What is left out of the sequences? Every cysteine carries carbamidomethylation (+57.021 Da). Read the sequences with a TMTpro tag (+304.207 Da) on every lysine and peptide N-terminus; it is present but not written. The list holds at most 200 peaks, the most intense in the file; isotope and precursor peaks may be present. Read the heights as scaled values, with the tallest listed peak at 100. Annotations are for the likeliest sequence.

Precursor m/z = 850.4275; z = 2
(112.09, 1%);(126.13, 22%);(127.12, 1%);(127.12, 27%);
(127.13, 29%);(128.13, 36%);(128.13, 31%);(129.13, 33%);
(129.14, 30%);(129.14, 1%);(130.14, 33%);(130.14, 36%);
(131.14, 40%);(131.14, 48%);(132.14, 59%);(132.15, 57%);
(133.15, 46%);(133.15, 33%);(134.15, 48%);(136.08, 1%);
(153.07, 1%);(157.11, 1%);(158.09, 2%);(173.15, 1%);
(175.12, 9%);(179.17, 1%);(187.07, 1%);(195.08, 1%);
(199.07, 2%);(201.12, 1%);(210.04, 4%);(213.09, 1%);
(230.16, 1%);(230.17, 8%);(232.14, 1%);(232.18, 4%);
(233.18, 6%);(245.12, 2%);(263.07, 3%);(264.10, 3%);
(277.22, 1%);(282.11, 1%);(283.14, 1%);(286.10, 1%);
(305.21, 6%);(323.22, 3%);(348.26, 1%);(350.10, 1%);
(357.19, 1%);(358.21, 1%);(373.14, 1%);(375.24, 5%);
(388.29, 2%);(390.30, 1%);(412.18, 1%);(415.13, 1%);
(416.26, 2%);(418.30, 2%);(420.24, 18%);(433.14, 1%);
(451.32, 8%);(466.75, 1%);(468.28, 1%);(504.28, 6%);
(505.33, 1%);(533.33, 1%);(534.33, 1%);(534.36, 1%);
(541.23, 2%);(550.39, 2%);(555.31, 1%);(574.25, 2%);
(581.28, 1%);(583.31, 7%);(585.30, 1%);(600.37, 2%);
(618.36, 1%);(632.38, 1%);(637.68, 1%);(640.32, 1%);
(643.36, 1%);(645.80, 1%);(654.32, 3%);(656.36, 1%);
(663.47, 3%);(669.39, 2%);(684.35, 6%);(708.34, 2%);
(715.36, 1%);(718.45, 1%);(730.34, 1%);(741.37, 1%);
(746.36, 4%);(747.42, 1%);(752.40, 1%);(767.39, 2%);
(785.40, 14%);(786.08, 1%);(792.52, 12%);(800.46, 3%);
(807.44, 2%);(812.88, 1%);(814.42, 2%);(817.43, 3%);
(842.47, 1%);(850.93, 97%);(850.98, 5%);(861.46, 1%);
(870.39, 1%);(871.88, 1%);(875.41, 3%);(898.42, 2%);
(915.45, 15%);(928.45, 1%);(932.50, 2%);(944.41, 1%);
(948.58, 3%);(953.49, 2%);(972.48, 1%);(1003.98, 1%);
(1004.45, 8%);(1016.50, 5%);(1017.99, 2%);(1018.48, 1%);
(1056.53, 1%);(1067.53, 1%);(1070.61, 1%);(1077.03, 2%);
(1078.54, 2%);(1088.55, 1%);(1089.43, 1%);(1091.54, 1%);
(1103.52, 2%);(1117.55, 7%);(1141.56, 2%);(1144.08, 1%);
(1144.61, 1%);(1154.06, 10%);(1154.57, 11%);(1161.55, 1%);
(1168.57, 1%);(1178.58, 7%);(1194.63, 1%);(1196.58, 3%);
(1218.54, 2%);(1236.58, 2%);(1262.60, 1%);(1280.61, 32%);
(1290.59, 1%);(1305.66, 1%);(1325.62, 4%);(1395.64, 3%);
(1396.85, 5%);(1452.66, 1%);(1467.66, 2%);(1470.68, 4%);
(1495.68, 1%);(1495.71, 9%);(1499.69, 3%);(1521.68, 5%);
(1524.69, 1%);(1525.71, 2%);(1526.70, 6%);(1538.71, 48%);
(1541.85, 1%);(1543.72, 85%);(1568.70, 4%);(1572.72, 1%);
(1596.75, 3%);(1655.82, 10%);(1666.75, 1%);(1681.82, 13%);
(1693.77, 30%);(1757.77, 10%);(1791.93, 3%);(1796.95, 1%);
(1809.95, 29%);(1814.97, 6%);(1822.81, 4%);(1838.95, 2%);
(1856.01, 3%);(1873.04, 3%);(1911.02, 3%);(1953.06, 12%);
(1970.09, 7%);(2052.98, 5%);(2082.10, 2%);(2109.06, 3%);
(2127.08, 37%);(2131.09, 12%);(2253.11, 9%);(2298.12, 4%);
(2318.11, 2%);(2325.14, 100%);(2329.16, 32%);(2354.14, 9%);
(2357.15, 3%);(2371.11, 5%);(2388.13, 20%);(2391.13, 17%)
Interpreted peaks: [(112.09, "R-NH3 immonium"), (126.13, "reporter ion"), (127.12, "reporter ion"), (127.12, "reporter ion"), (127.13, "reporter ion"), (128.13, "reporter ion"), (128.13, "reporter ion"), (129.13, "reporter ion"), (129.14, "reporter ion"), (129.14, "reporter ion"), (130.14, "reporter ion"), (130.14, "reporter ion"), (131.14, "reporter ion"), (131.14, "reporter ion"), (132.14, "reporter ion"), (132.15, "reporter ion"), (133.15, "reporter ion"), (133.15, "reporter ion"), (134.15, "reporter ion"), (136.08, "Y immonium"), (157.11, "y1-H2O"), (158.09, "y1-NH3"), (175.12, "y1"), (245.12, "y2-NH3"), (305.21, "cleaved tag"), (358.21, "y3-NH3"), (375.24, "y3"), (420.24, "b1"), (504.28, "y4"), (555.31, "a2"), (583.31, "b2"), (656.36, "a3"), (684.35, "b3"), (730.34, "y6-NH3"), (767.39, "b4-H2O"), (785.40, "b4"), (898.42, "y8-NH3"), (915.45, "y8"), (953.49, "b6"), (1016.50, "y9"), (1067.53, "b7"), (1117.55, "y10"), (1168.57, "a8"), (1196.58, "b8"), (1262.60, "y11-H2O"), (1280.61, "y11"), (1325.62, "b9")]
Hits: {"DYTTPANEELSR": "very high"}
Modifications: only the fixed ones
Molecular formula: C66[13C]7H115N17[15N]2O27
Calculated monoisotopic mass: 1698.8385 Da
Mass error: +1.1 ppm
Explained intensity: 46%
Backbone bonds with an ion: 9 of 11
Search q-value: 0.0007
Species: Python bivittatus

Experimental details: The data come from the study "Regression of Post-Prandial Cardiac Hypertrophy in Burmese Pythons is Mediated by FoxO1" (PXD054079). Sample source (organism): Python bivittatus. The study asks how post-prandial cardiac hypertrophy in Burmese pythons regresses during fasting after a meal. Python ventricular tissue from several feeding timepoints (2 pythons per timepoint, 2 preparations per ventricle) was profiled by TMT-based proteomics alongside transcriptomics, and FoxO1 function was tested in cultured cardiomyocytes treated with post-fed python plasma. Sample conditions: material: heart ventricle tissue; mixed: pooled feeding timepoints (TMT multiplex). Digestion: trypsin. The experiment used Q Exactive HF-X as its mass spectrometer. Fragment peaks have been charge-reduced to 1+ wherever their charge could be determined.